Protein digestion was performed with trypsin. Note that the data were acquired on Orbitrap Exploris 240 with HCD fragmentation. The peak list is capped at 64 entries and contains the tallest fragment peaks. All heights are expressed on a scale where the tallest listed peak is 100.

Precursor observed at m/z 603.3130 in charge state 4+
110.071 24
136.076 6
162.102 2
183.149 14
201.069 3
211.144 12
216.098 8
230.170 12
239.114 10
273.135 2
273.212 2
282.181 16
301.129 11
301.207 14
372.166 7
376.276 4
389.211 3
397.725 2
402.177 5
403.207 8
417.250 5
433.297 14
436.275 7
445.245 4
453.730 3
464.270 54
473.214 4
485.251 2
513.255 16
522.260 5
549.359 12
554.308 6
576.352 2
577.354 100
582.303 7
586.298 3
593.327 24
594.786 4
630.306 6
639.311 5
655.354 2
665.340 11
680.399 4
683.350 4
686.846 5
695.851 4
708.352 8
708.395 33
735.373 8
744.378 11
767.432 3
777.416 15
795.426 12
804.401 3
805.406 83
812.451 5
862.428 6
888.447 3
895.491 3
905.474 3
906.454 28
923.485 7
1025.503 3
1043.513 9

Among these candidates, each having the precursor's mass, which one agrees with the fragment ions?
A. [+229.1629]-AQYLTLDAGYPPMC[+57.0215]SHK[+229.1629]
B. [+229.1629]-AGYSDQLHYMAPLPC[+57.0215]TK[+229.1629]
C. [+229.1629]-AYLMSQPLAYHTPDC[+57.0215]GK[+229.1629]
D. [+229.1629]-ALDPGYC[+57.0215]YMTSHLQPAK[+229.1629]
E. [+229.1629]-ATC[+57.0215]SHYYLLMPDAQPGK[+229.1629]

Choice C, [+229.1629]-AYLMSQPLAYHTPDC[+57.0215]GK[+229.1629].

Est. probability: 99%
Identified fragments: {"110.071": "imm H", "136.076": "imm Y", "183.149": "internal PL-28", "211.144": "internal PL", "216.098": "internal SQ", "230.170": "whole tag", "239.114": "internal HT", "273.135": "internal YH-28", "273.212": "a1", "282.181": "internal PLA", "301.129": "internal YH", "301.207": "b1", "372.166": "internal AYH", "376.276": "y1", "402.177": "internal YHT", "403.207": "y5^2", "433.297": "y2", "436.275": "a2", "445.245": "internal PLAY", "453.730": "y6^2", "464.270": "b2", "473.214": "internal AYHT", "485.251": "internal LAYH", "513.255": "y7-18^2", "522.260": "y7^2", "549.359": "a3", "577.354": "b3", "582.303": "internal PLAYH", "593.327": "y3", "594.786": "y8-18^2", "630.306": "y9-18^2", "639.311": "y9^2", "680.399": "a4", "683.350": "internal PLAYHT", "686.846": "y10-18^2", "695.851": "y10^2", "708.352": "y4", "708.395": "b4", "735.373": "y11-18^2", "744.378": "y11^2", "767.432": "a5", "777.416": "b5-18", "795.426": "b5", "805.406": "y5", "888.447": "y6-18", "895.491": "a6", "905.474": "b6-18", "906.454": "y6", "923.485": "b6", "1025.503": "y7-18", "1043.513": "y7"}